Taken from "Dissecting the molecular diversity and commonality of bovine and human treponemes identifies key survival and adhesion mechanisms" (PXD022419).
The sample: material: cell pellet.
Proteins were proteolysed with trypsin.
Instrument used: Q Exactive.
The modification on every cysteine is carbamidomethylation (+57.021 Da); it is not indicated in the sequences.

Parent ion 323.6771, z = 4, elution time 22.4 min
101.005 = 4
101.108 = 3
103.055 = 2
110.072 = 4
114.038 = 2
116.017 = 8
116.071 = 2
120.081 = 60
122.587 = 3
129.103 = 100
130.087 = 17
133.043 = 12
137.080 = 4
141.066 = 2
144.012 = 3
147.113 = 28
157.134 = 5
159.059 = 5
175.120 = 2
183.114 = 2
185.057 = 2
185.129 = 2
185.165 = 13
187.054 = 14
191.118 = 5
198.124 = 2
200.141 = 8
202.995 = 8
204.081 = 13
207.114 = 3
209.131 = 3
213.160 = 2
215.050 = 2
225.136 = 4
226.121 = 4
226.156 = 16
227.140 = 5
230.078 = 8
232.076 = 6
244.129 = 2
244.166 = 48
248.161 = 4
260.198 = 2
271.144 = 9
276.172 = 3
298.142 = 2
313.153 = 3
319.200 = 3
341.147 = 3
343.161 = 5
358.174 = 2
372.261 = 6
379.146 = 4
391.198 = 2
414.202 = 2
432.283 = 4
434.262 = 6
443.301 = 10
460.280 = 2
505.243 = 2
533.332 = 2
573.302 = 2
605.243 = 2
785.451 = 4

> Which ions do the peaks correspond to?
101.108 → Imm-K
120.081 → Imm-F
122.587 → y2++
129.103 → y1-H2O
130.087 → y1-NH3
133.043 → a1
147.113 → y1
157.134 → internal-LA-CO
185.129 → internal-LA
200.141 → internal-AK
204.081 → a2
226.156 → y2-H2O
227.140 → y2-NH3
230.078 → internal-DN
232.076 → b2
244.129 → internal-KD
244.166 → y2
276.172 → internal-FK
343.161 → internal-DNL
358.174 → internal-KDN
372.261 → y3
379.146 → b3
391.198 → internal-FKD
414.202 → internal-DNLA
443.301 → y4
505.243 → internal-FKDN
605.243 → b5-NH3
785.451 → y7

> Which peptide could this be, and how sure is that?
CAFKDNLAKPK, 99%